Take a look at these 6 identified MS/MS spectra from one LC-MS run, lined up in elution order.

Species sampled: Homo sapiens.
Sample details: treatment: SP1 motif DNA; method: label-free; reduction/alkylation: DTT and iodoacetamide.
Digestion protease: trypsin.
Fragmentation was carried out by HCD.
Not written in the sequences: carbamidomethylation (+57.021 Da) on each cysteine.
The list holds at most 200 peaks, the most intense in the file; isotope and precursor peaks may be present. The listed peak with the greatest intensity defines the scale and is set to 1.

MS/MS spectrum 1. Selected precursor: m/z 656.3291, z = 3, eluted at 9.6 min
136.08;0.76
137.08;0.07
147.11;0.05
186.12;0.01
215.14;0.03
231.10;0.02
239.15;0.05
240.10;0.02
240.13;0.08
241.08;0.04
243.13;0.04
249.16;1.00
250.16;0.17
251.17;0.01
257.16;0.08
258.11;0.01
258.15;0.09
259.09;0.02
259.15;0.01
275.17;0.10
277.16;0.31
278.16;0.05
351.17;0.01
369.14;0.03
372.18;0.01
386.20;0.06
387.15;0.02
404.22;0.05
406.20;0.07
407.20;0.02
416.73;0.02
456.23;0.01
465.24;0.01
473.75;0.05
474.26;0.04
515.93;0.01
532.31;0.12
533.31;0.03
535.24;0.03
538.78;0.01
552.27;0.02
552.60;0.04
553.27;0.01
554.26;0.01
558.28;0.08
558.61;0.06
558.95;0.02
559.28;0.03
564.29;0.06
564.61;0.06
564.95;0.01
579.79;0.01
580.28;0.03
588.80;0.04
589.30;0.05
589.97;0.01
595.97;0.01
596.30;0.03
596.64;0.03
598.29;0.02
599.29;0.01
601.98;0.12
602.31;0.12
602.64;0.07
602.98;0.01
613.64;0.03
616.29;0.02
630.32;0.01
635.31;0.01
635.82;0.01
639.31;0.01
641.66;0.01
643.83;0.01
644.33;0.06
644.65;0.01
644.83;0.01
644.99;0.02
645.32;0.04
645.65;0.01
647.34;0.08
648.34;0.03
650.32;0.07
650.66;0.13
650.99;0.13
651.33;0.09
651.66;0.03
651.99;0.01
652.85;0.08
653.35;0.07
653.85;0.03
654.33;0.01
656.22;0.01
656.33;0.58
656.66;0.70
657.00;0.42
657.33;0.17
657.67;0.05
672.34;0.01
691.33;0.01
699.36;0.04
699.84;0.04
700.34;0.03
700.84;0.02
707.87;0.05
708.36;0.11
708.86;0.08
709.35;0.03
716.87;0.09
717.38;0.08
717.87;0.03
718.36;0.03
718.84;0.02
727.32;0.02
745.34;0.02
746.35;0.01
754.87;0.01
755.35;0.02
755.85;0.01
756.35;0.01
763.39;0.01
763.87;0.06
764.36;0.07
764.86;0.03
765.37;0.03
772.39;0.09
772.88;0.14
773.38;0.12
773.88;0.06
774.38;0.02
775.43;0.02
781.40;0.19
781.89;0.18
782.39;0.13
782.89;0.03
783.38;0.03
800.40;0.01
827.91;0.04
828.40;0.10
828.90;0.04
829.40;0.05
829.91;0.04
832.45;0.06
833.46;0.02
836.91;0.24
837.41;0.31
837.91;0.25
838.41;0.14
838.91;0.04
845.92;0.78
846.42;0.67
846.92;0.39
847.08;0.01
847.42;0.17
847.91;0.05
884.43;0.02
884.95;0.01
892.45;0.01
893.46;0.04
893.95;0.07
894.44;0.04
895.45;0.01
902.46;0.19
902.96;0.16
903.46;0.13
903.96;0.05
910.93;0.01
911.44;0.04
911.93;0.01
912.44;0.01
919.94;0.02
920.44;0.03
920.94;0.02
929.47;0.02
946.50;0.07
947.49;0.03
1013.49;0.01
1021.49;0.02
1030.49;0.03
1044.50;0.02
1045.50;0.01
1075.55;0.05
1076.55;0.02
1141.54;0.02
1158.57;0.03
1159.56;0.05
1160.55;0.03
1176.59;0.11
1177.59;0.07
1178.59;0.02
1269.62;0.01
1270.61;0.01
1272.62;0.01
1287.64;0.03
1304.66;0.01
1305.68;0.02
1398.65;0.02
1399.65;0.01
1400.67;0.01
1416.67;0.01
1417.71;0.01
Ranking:
#1 YLEEQKTENGKDKEQK, very high, 99%
Explained intensity: 85%
Bond coverage: 15 of 15
Interpreted peaks: a2 = 249.16, y14^2 = 845.92, imm(Y) = 136.08, parent^3+i = 656.66, y14^2+i = 846.42, parent^3 = 656.33, parent^3+2i = 657.00, y14^2+2i = 846.92, y14-NH3^2 = 837.41, b2 = 277.16, y14-NH3^2+i = 837.91, y14-H2O^2 = 836.91, y13^2 = 781.40, y15^2 = 902.46, y13^2+i = 781.89, parent^3+3i = 657.33, y14^2+3i = 847.42, a2+i = 250.16, y15^2+i = 902.96, y13-NH3^2 = 772.88, y14-NH3^2+2i = 838.41, parent-NH3^3+i = 650.99, y15^2+2i = 903.46, parent-NH3^3 = 650.66, y13^2+2i = 782.39, y4 = 532.31, y15^3 = 601.98, y13-NH3^2+i = 773.38, y15^3+i = 602.31, y12-NH3^2 = 708.36, y10 = 1176.59, y2 = 275.17, parent-NH3^3+2i = 651.33, y2-NH3 = 258.15, y13-H2O^2 = 772.39, y12^2 = 716.87, y5 = 647.34, y12^2+i = 717.38, y2-H2O = 257.16, y12-NH3^2+i = 708.86, y11^2 = 652.85, y15^3+2i = 602.64, imm(Y)+i = 137.08, parent-H2O^3 = 650.32, y11^2+i = 653.35, y8 = 946.50, b3 = 406.20, y15-NH3^2 = 893.95, y10+i = 1177.59, y14^3+i = 564.61, y14^3 = 564.29, y11-NH3^2 = 644.33, y13-NH3^2+2i = 773.88, y3-H2O = 386.20, y7 = 832.45, y10-NH3 = 1159.56, y1 = 147.11, y8^2 = 473.75, b2+i = 278.16, y9 = 1075.55, y15^2+3i = 903.96, y3 = 404.22, y12-H2O^2 = 707.87, y10^2+i = 589.30, y14-NH3^2+3i = 838.91, y10^2 = 588.80, int(LE) = 243.13, y15-NH3^2+i = 894.44, y15-H2O^2 = 893.46, int(EE-H2O) = 241.08, y8^2+i = 474.26, y13^2+3i = 782.89, int(EEQ-H2O) = 369.14, y10-NH3^2 = 580.28, y4+i = 533.31, int(LE-CO) = 215.14, y5+i = 648.34, y10-NH3+i = 1160.55, y11^2+2i = 653.85, parent-NH3^3+3i = 651.66, y8+i = 947.49, y12^2+2i = 717.87, b4 = 535.24, y7+i = 833.46, y13-NH3^2+3i = 774.38, y10+2i = 1178.59, y9+i = 1076.55, int(TE) = 231.10, y7^2 = 416.73, int(EEQ) = 387.15, int(EE) = 259.09, int(EQ-H2O) = 240.10, y6 = 775.43, b8 = 1021.49, b3+i = 407.20, y8-NH3 = 929.47, y14^3+2i = 564.95, b15^2 = 910.93, int(EQ) = 258.11, y15^3+3i = 602.98, int(LEE) = 372.18, y5-NH3 = 630.32, a2+2i = 251.17, y8-NH3^2 = 465.24, y10-H2O^2 = 579.79, int(GK) = 186.12, y11-NH3^2+i = 644.83, y2-NH3+i = 259.15, b7 = 892.45

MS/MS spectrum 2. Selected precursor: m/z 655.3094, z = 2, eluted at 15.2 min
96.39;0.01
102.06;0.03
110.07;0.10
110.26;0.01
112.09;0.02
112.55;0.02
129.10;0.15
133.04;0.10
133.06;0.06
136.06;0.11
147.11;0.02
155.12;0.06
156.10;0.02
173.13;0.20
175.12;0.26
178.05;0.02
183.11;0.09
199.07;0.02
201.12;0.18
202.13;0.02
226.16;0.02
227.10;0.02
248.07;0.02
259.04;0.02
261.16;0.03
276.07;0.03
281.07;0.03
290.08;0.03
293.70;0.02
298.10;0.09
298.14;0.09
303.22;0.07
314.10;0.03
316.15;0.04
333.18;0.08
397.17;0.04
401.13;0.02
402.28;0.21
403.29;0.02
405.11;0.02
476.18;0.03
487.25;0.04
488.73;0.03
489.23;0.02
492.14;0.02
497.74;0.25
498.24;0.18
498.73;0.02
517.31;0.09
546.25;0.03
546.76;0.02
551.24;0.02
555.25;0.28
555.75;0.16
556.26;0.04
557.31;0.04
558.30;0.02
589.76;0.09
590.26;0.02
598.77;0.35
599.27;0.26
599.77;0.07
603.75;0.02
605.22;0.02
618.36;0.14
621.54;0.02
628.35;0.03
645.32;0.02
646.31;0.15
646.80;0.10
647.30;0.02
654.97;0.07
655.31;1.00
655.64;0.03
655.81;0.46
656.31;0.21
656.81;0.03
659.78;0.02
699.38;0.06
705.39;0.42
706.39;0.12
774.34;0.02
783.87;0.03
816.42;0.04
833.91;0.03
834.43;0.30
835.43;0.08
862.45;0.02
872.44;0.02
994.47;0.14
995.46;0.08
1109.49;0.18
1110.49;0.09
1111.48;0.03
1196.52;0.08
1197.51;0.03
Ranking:
#1 LSDCESTDVKR, very high, 99%
Explained intensity: 81%
Bond coverage: 10 of 10
Interpreted peaks: parent^2 = 655.31, parent^2+i = 655.81, y6 = 705.39, y10^2 = 598.77, y7 = 834.43, y9^2 = 555.25, y10^2+i = 599.27, y1 = 175.12, y8^2 = 497.74, parent^2+2i = 656.31, y3 = 402.28, a2 = 173.13, b2 = 201.12, y8^2+i = 498.24, y9 = 1109.49, y9^2+i = 555.75, parent-H2O^2 = 646.31, y8 = 994.47, y5 = 618.36, y6+i = 706.39, imm(C(cam)) = 133.04, y4 = 517.31, b2-H2O = 183.11, b3-H2O = 298.14, y10-H2O^2 = 589.76, y9+i = 1110.49, y8+i = 995.46, y10 = 1196.52, y7+i = 835.43, y2 = 303.22, y10^2+2i = 599.77, y7-H2O = 816.42, y9^2+2i = 556.26, b3 = 316.15, y10+i = 1197.51, int(CE) = 290.08, parent^2+3i = 656.81, y9+2i = 1111.48, imm(E) = 102.06, y9-H2O^2 = 546.25, int(DC) = 276.07, y8-H2O^2 = 488.73, b4 = 476.18, y10-H2O^2+i = 590.26, int(SDCE) = 492.14, int(DC-CO) = 248.07, b5 = 605.22, y3+i = 403.29, y8-NH3^2 = 489.23, b2+i = 202.13, imm(R-NH3) = 112.09

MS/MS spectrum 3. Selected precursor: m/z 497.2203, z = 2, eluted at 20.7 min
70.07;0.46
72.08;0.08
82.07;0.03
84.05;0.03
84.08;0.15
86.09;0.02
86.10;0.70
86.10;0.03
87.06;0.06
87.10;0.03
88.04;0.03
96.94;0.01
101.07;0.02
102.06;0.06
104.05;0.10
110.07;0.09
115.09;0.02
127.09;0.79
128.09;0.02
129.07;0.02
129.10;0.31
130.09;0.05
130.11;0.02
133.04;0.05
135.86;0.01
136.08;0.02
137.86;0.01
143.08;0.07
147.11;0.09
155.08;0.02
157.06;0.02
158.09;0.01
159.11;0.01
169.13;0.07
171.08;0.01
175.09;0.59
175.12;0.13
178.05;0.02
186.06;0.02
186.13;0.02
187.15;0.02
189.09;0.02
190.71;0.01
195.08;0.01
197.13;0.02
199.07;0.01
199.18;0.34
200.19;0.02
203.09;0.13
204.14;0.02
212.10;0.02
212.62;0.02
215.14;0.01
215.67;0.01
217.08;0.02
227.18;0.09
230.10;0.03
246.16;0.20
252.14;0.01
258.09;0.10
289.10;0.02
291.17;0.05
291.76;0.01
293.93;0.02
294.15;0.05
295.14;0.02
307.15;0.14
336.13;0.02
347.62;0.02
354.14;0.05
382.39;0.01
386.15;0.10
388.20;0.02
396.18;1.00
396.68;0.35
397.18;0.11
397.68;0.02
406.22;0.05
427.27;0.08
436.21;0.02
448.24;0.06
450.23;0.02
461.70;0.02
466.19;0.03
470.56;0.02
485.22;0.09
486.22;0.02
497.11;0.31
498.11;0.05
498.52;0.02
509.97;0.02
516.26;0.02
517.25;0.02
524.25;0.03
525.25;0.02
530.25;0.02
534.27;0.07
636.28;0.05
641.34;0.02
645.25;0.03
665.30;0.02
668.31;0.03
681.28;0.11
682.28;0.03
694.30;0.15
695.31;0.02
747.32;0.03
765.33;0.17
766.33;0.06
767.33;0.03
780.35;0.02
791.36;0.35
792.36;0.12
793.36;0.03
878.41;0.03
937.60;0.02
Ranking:
#1 AMPCQVCK, very high, 99%
Explained intensity: 49%
Bond coverage: 7 of 7
Interpreted peaks: y6^2 = 396.18, a2 = 175.09, imm(P) = 70.07, y6 = 791.36, y6^2+i = 396.68, y1-H2O = 129.10, y5 = 694.30, imm(K-NH3) = 84.08, y2 = 307.15, b2 = 203.09, y6+i = 792.36, y6^2+2i = 397.18, int(PCQ) = 386.15, imm(M) = 104.05, y1 = 147.11, int(PCQV) = 485.22, imm(V) = 72.08, y4 = 534.27, y1-NH3 = 130.09, imm(C(cam)) = 133.04, y3 = 406.22, int(PCQVC) = 645.25, y6+2i = 793.36, imm(Q-NH3) = 84.05, imm(Q) = 101.07, y5+i = 695.31, y4-H2O = 516.26, int(PCQV)+i = 486.22, y3-H2O = 388.20, y7^2 = 461.70, y1-H2O+i = 130.11, y6^2+3i = 397.68

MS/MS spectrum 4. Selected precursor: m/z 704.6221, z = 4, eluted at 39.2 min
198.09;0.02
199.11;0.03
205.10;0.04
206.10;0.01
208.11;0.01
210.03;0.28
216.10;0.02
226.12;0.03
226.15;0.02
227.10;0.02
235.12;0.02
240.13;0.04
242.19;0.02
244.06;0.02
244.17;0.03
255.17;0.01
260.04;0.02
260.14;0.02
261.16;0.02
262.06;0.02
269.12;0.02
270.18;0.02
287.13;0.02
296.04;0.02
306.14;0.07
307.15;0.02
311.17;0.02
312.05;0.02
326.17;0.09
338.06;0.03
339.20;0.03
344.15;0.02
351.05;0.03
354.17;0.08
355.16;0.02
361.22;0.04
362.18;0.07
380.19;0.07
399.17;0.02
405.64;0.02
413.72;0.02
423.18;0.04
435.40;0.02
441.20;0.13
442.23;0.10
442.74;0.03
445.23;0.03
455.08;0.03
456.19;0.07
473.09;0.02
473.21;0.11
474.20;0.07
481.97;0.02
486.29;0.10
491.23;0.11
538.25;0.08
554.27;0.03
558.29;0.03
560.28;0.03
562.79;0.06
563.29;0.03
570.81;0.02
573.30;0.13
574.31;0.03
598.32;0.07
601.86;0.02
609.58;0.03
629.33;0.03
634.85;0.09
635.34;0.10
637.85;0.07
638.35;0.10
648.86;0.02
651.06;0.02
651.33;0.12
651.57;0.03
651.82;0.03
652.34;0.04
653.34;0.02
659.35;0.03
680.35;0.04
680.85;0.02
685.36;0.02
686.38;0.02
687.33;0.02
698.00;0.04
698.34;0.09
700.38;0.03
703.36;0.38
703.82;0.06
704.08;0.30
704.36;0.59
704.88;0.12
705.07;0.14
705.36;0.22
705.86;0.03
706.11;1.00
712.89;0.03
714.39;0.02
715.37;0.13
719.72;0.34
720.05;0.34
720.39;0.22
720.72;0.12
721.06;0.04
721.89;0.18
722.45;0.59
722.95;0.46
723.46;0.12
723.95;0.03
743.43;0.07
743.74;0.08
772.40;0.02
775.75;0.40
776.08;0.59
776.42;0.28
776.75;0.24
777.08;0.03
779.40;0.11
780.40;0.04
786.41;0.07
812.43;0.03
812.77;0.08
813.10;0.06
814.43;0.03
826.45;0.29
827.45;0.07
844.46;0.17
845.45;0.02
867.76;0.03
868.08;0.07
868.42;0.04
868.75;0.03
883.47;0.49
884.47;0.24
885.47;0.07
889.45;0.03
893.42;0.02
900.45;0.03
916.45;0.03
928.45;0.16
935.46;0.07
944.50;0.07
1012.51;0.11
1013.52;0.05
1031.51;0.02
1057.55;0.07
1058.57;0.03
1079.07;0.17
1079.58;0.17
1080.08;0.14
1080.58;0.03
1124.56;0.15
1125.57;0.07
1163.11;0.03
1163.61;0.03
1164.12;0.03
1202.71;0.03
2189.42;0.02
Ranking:
#1 FGTGQPAPTAPRPPGDKKEPAAAPDSVR, high, 90%
Explained intensity: 37%
Bond coverage: 13 of 27
Interpreted peaks: y23^3+i = 776.08, y9 = 883.47, y23^3 = 775.75, y21^3 = 719.72, y21^3+i = 720.05, y23^3+2i = 776.42, y23^3+3i = 776.75, y9+i = 884.47, y21^3+2i = 720.39, y21^2 = 1079.07, b10 = 928.45, y7 = 715.37, y5 = 573.30, y21^3+3i = 720.72, b5-H2O = 473.21, y10 = 1012.51, b5 = 491.23, y9^2 = 442.23, y7-NH3 = 698.34, y12^2 = 634.85, b3 = 306.14, y8 = 786.41, b5-NH3 = 474.20, y18^2 = 944.50, y9+2i = 885.47, y10+i = 1013.52, b2 = 205.10, y3 = 361.22, int(PAA) = 240.13, y23^2 = 1163.11, y23^2+2i = 1164.12, y9^2+i = 442.74, a10 = 900.45, y23^2+i = 1163.61, y5+i = 574.31, y11^2 = 570.81, b3+i = 307.15, int(PAAA) = 311.17, int(AAPD) = 355.16, int(TGQ) = 287.13, int(GTG) = 216.10, int(GTGQ) = 344.15, int(GTG-H2O) = 198.09, int(TGQ-H2O) = 269.12, b2+i = 206.10

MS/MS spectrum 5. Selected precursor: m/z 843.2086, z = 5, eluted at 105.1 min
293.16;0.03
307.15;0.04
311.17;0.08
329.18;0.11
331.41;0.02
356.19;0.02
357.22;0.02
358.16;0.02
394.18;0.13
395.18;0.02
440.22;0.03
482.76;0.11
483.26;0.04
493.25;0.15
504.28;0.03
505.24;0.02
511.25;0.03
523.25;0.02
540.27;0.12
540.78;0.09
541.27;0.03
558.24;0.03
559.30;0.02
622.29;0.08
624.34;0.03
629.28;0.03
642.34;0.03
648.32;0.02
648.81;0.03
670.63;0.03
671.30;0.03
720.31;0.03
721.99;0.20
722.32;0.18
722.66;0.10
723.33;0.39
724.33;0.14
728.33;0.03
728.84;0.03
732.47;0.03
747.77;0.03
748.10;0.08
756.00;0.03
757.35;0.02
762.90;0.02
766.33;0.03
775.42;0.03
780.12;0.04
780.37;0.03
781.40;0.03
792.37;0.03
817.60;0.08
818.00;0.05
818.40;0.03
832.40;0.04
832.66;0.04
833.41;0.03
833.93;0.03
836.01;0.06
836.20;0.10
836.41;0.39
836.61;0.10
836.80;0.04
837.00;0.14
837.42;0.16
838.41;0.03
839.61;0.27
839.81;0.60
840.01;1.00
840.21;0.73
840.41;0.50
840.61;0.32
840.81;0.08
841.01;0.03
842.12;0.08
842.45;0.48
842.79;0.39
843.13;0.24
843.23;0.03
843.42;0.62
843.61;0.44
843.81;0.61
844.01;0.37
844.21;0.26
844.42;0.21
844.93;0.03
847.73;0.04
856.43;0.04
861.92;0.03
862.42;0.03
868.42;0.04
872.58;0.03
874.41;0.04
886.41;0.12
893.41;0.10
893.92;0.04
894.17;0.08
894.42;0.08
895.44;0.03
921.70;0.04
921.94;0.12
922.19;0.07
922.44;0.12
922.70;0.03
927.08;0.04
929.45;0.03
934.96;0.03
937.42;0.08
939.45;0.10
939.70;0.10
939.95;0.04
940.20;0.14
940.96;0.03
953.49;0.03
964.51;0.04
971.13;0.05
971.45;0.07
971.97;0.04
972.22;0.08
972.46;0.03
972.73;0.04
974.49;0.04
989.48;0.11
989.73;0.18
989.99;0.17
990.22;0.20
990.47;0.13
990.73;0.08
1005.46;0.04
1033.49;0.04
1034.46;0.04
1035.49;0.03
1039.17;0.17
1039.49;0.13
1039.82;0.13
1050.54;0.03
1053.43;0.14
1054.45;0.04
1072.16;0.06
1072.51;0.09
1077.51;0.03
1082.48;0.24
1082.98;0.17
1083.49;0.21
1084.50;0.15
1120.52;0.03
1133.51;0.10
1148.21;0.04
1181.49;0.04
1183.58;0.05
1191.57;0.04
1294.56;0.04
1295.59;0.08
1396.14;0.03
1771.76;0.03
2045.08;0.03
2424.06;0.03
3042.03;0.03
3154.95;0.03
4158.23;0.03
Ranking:
#1 EKAEALEDLVGFKELFQTPGHTEESMTDDKITEVSCK, high, 90%
Explained intensity: 40%
Bond coverage: 17 of 36
Interpreted peaks: parent-NH3^5+i = 840.01, parent-NH3^5+2i = 840.21, parent-NH3^5 = 839.81, parent-NH3^5+3i = 840.41, y6 = 723.33, y7 = 836.41, parent-H2O^5 = 839.61, y19^2 = 1082.48, y19^2+2i = 1083.49, y19^3 = 721.99, y19^3+i = 722.32, y19^2+i = 1082.98, y4 = 493.25, y6+i = 724.33, y3 = 394.18, y9^2 = 540.27, b8 = 886.41, y8^2 = 482.76, b3 = 329.18, y19^3+2i = 722.66, y9^2+i = 540.78, y11 = 1295.59, y5 = 622.29, b3-H2O = 311.17, y8^2+i = 483.26, y2 = 307.15, y8 = 964.51, b8-H2O = 868.42, y7-H2O = 818.40, b6 = 642.34, y15 = 1771.76, b4-H2O = 440.22, y17^3 = 670.63, b25^3 = 929.45, b5-H2O = 511.25, b10-NH3^2 = 541.27, b6-H2O = 624.34, y13^2 = 757.35, int(LED) = 358.16, y11^2 = 648.32, y3+i = 395.18

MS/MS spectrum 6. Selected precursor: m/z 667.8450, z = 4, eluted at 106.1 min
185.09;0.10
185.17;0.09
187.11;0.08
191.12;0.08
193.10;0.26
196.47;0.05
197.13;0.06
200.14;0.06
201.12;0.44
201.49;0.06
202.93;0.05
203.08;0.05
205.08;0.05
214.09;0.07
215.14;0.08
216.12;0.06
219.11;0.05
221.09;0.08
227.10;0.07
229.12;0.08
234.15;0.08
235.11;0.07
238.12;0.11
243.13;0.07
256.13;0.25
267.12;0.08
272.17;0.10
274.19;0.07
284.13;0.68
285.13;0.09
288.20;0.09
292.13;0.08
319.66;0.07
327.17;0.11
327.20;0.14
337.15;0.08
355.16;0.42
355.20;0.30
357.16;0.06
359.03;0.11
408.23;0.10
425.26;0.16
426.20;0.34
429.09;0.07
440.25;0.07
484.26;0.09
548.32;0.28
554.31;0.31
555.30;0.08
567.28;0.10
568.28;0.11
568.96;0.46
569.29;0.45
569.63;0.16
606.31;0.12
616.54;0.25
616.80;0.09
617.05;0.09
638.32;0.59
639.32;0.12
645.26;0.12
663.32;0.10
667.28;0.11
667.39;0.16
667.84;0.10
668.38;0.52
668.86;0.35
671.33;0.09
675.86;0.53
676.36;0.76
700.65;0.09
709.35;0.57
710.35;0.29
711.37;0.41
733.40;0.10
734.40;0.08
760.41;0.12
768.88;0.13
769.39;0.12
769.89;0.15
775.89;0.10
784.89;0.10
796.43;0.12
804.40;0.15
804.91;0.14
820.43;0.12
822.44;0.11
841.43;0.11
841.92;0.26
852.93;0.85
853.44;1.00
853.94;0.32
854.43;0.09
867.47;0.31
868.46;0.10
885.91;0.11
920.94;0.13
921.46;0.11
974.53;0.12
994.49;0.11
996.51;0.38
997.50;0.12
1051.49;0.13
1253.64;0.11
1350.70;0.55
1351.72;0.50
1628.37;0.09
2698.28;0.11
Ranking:
#1 ALPSAVPDAAAPADAPSGLEAELEHLR, very high, 99%
Explained intensity: 51%
Bond coverage: 15 of 26
Interpreted peaks: y16^2+i = 853.44, y16^2 = 852.93, y12^2+i = 676.36, int(PDA) = 284.13, y12 = 1350.70, y12^2 = 675.86, y16^3 = 568.96, y16^3+i = 569.29, int(PDAA) = 355.16, y13^2 = 711.37, y8 = 996.51, int(PDAAA) = 426.20, y16^2+2i = 853.94, y7 = 867.47, y4 = 554.31, int(PSAV) = 355.20, int(PSA) = 256.13, y3 = 425.26, y16^3+2i = 569.63, y15^2 = 804.40, y14^2+2i = 769.89, y15^2+i = 804.91, y14^2 = 768.88, y6 = 796.43, y14^2+i = 769.39, y11 = 1253.64, int(PSA-H2O) = 238.12, b9 = 822.44, b8-H2O = 733.40, int(PSAVPD) = 567.28, parent^4 = 667.84, int(PDA)+i = 285.13, y2 = 288.20, b8-H2O+i = 734.40, y9^2 = 555.30, b5 = 440.25